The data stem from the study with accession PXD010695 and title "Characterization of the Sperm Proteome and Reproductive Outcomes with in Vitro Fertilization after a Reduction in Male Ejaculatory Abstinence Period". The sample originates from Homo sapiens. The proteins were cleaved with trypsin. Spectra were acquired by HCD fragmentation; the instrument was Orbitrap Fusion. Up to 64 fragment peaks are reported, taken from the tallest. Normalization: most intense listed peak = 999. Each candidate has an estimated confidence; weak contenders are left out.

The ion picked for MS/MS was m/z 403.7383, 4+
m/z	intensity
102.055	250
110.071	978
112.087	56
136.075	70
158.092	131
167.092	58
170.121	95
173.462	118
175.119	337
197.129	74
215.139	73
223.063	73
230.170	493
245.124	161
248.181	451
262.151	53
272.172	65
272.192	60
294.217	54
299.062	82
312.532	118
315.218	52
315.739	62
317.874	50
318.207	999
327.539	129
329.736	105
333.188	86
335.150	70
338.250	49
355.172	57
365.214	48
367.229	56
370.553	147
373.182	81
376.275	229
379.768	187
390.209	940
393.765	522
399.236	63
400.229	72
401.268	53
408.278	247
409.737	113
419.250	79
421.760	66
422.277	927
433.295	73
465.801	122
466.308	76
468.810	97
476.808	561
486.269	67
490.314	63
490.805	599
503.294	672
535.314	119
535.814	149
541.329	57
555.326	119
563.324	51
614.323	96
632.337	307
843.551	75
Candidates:
* [TMT6plex]-K[TMT6plex]AQGHELGASR (confidence 0.99)
Modified residues: a TMT 6/10/11-plex tag on the N-terminus and a TMT 6/10/11-plex tag on K1
Calculated monoisotopic mass: 1610.9258 Da
Precursor mass error: -1.1 ppm
Matched intensity: 59%
Protein: Choline dehydrogenase, mitochondrial (CHDH, Q8NE62)
Position in protein: 169-179
Protein's organism: Homo sapiens
Order taken from the database: none
Assigned peaks: {"imm(E)": 102.055, "imm(H)": 110.071, "imm(R-NH3)": 112.087, "y1-NH3": 158.092, "y1": 175.119, "intact tag": 230.170, "y2-NH3": 245.124, "y2": 262.151, "b1++": 294.217, "b5+++": 327.539, "b2++": 329.736, "y3": 333.188, "b6+++": 370.553, "y4-NH3": 373.182, "y4": 390.209, "b3++": 393.765, "p-H2O++++": 399.236, "b4++": 422.277, "y5-NH3": 486.269, "b5++": 490.805, "y5": 503.294, "b6++": 555.326, "y6-H2O": 614.323, "y6": 632.337, "b4": 843.551}